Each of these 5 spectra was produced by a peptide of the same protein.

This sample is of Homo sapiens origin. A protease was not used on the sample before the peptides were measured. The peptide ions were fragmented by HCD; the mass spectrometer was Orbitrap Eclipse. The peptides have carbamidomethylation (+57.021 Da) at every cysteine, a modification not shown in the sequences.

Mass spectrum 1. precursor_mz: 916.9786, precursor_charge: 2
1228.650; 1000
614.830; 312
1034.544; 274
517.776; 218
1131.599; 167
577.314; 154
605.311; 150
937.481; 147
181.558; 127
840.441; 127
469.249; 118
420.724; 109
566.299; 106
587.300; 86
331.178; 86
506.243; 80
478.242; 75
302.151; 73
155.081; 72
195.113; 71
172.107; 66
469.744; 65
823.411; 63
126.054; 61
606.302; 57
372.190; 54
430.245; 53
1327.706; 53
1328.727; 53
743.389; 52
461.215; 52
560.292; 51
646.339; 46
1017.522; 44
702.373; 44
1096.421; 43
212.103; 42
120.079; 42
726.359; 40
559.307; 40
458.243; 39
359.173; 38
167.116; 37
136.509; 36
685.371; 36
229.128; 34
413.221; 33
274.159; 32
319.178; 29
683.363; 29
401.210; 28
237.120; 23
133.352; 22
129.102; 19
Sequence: FGPGFVPPPPPPPYGPGR
Match confidence: confident, 99%
Could also be: none close
Marked peaks: immonium F = 120.079 | internal GP = 155.081 | internal PP = 195.113 | internal GPG = 212.103 | a3 = 274.159 | b3 = 302.151 | a4 = 331.178 | b4 = 359.173 | y9++ = 469.249 | b5 = 506.243 | y10++ = 517.776 | y11++ = 566.299 | a6 = 577.314 | b6-H2O = 587.300 | b6 = 605.311 | y12++ = 614.830 | y6 = 646.339 | y7-NH3 = 726.359 | y7 = 743.389 | y8-NH3 = 823.411 | y8 = 840.441 | y10-NH3 = 1017.522 | y10 = 1034.544 | y11 = 1131.599 | y12 = 1228.650 | y13 = 1327.706

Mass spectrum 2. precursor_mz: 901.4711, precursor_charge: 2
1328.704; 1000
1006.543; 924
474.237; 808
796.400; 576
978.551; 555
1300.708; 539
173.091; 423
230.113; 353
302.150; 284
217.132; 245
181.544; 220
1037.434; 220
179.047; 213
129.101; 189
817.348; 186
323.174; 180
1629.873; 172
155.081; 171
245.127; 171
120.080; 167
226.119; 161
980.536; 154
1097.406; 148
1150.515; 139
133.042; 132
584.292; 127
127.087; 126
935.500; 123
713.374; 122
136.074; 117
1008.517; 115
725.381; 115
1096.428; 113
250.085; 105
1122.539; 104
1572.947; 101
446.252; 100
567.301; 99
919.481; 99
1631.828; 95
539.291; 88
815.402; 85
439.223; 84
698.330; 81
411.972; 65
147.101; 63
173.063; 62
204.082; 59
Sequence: RGPYPPGPLAPPQPFGPG
Match confidence: confident, 99%
Could also be: none close
Marked peaks: immonium F = 120.080 | immonium Y = 136.074 | y2-H2O = 155.081 | y2 = 173.091 | internal PF-CO = 217.132 | internal PQ = 226.119 | y3 = 230.113 | internal PF = 245.127 | internal PFG = 302.150 | a4 = 446.252 | b4 = 474.237 | b14++ = 713.374 | b7 = 725.381 | y8 = 796.400 | b9 = 935.500 | a10 = 978.551 | y10 = 980.536 | b10 = 1006.543 | a13 = 1300.708 | b13 = 1328.704 | b16 = 1629.873

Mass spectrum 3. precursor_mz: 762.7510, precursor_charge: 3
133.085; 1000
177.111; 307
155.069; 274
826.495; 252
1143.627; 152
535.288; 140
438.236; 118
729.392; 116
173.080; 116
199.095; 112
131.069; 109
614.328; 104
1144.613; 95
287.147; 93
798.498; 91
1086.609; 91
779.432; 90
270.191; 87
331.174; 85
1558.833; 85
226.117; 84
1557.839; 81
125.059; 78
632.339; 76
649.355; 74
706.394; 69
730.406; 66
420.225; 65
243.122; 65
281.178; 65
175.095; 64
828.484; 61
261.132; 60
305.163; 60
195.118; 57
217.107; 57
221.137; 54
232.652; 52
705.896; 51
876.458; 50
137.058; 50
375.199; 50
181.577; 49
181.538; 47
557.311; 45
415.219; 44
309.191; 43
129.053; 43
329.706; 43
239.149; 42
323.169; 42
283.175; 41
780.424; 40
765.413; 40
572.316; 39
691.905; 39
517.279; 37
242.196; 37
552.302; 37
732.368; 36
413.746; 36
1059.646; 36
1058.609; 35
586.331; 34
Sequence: RIPPPPPAPYGPGIFPPPPPQP
Match confidence: confident, 99%
Could also be: none close
Marked peaks: y2-H2O = 226.117 | b4++ = 232.652 | a2 = 242.196 | b2 = 270.191 | b5++ = 281.178 | y3-H2O = 323.169 | b6++ = 329.706 | b8++ = 413.746 | y4-H2O = 420.225 | y4 = 438.236 | internal PPPPQ = 517.279 | y5 = 535.288 | internal PPPPPA = 557.311 | b11++ = 572.316 | internal PPPPPQ = 614.328 | y6 = 632.339 | b13++ = 649.355 | b14++ = 705.896 | b14++ 13C = 706.394 | y7 = 729.392 | b15++ = 779.432 | a8 = 798.498 | b8 = 826.495 | y8 = 876.458 | a10 = 1058.609 | b10 = 1086.609 | b11 = 1143.627 | b15 = 1557.839 | b15 13C = 1558.833

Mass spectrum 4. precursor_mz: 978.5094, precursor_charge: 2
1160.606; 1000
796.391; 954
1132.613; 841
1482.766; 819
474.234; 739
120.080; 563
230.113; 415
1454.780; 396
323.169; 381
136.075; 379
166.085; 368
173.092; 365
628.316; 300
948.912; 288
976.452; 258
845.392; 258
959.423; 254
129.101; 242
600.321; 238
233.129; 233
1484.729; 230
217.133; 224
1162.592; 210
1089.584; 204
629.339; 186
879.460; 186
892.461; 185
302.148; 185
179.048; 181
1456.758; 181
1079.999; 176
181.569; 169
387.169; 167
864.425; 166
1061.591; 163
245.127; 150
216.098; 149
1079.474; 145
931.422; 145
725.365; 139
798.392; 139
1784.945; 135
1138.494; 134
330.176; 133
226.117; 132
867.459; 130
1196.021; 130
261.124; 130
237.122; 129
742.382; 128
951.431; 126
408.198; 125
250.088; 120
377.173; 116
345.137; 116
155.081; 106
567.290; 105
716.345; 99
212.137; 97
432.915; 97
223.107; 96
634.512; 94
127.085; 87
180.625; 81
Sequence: GPRGPYPPGPLAPPQPFGPG
Match confidence: confident, 99%
Could also be: none close
Marked peaks: immonium F = 120.080 | a2 = 127.085 | immonium Y = 136.075 | b2 = 155.081 | y2 = 173.092 | internal PF-CO = 217.133 | internal PQ = 226.117 | y3 = 230.113 | internal PY-CO = 233.129 | internal PF = 245.127 | internal PY = 261.124 | internal PFG = 302.148 | internal PPQ = 323.169 | y5 = 474.234 | internal PPQPF = 567.290 | a6 = 600.321 | b6 = 628.316 | b13++ = 629.339 | b7 = 725.365 | y8 = 796.391 | b9 = 879.460 | b18++ = 892.461 | a11 = 1061.591 | b11 = 1089.584 | a12 = 1132.613 | b12 = 1160.606 | a15 = 1454.780 | b15 = 1482.766

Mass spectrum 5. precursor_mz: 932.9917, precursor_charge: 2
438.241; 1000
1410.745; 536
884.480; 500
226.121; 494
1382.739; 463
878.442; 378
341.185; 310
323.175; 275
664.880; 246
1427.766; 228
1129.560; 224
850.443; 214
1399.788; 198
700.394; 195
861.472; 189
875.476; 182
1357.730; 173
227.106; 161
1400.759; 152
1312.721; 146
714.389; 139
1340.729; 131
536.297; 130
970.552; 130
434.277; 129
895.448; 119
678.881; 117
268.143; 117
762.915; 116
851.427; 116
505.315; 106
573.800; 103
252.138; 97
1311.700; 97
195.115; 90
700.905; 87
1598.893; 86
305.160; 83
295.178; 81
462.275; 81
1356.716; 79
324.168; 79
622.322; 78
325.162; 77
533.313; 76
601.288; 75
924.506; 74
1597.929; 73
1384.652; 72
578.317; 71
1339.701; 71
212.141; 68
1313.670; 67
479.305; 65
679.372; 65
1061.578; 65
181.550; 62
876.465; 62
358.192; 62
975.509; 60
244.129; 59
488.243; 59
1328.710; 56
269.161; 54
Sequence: [Gln->pyro-Glu]-QRGPRGPYPPGPLAPPQP
Match confidence: confident, 99%
Could also be: none close
Marked peaks: internal PP = 195.115 | y2-H2O = 226.121 | y2-NH3 = 227.106 | y2 = 244.129 | internal PPG = 252.138 | b2 = 268.143 | y3-H2O = 323.175 | b3 = 325.162 | y3 = 341.185 | y4 = 438.241 | internal PPGPL = 462.275 | b9-NH3++ = 488.243 | internal PPGPLA = 533.313 | b11++ = 573.800 | b5 = 578.317 | b12++ = 622.322 | b13++ = 678.881 | b14++ = 714.389 | b15++ = 762.915 | b17++ = 875.476 | b8-NH3 = 878.442 | b8 = 895.448 | parent-NH3++ = 924.506 | y10 = 970.552 | b11-NH3 = 1129.560 | b13-NH3 = 1339.701 | b13 = 1356.716 | b14-NH3 = 1410.745 | b14 = 1427.766

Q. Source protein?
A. Submaxillary gland androgen-regulated protein 3B (SMR3B, P02814).

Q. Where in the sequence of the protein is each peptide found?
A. QRGPRGPYPPGPLAPPQP (23-40), GPRGPYPPGPLAPPQPFGPG (25-44), RGPYPPGPLAPPQPFGPG (27-44), FGPGFVPPPPPPPYGPGR (41-58), RIPPPPPAPYGPGIFPPPPPQP (58-79).

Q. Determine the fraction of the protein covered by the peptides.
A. covered=57; length=79 residues; coverage=72%